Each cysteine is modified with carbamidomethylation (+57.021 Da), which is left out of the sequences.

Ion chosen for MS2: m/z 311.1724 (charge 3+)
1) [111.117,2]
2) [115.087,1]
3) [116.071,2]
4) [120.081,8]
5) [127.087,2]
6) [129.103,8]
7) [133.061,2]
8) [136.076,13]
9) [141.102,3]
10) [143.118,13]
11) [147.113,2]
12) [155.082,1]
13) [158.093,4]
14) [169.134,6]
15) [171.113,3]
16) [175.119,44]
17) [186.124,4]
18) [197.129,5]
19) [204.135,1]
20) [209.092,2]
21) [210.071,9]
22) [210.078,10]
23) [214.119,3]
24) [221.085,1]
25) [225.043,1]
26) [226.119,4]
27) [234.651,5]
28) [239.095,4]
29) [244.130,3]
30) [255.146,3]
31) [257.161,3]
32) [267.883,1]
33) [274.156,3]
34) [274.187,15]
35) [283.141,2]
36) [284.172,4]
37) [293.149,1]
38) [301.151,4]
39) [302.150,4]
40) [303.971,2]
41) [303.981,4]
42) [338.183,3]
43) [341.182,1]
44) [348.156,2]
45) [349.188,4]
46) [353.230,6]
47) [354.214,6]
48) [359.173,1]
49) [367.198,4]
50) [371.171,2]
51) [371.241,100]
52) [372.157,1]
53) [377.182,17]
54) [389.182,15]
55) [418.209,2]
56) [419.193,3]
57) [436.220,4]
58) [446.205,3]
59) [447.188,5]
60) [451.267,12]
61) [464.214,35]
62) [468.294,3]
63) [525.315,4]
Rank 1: DKYGPPVR
Probability correct: 99%
PTMs: none
Elemental formula: C42H66N12O12
Monoisotopic mass: 930.4923 Da
Share of listed intensity explained: 69%
Cleavages seen: 6 of 7
Source protein: Serine/arginine-rich splicing factor 6 (Srsf6, Q3TWW8)
Position in protein: 100-107
Species: Mus musculus
Neutral mass: 930.495 Da
Stretches of unproven order: D1-K2
Ion assignments: 371.24 (y3), 175.12 (y1), 464.21 (b4), 274.19 (y2), 389.18 (b3-H2O), 136.08 (imm. Y), 451.27 (y4-NH3), 169.13 (internal PV-CO), 354.21 (y3-NH3), 353.23 (y3-H2O), 197.13 (internal PV), 234.65 (y4++), 447.19 (b4-NH3), 158.09 (y1-NH3), 186.12 (y3++), 349.19 (internal KYG), 436.22 (a4), 525.32 (y5), 226.12 (b2-H2O), 257.16 (y2-NH3), 244.13 (b2), 468.29 (y4), 446.21 (b4-H2O), 127.09 (internal GP-CO), 155.08 (internal GP)

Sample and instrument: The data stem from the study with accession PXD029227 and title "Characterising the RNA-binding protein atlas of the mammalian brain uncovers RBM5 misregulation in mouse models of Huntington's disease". The biological source of the sample is Mus musculus. Conditions of this sample: material: brain hemisphere dissociated cells; genotype: wild type (R6/2 littermate); treatment: UV cross-linked (254 nm); extract: oligo(dT) pull-down of RNA-bound peptides; method: Q Exactive HF, C18 nanoLC, DDA. Proteolysis was carried out with trypsin. MS2 fragmentation method: HCD.